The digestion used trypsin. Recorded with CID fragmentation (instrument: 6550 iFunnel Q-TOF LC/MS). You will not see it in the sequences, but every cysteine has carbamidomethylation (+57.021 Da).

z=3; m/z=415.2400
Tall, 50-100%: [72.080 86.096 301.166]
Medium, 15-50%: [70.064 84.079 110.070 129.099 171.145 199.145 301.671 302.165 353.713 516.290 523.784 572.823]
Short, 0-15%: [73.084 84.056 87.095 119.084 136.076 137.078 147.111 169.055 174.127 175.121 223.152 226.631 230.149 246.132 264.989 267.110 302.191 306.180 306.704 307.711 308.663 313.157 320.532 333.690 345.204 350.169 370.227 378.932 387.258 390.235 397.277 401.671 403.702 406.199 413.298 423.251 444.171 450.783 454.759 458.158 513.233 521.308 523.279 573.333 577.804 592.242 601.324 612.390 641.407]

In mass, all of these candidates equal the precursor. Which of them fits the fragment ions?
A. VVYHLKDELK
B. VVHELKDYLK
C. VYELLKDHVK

B
Match counts for b and y ions: 4 for A, 8 for B and 3 for C.

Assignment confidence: secure, 99%
Peak annotations:
86.096	immonium L/I
72.080	immonium V
572.823	y9 2+
84.079	immonium K-NH3
523.784	y8 2+ 13C
110.070	immonium H
199.145	b2
171.145	a2
353.713	b6 2+
523.279	y8 2+
390.235	y6 2+
147.111	y1
73.084	immonium V 13C
333.690	y5 2+
136.076	immonium Y
423.251	y3
454.759	y7 2+
345.204	b6-NH3 2+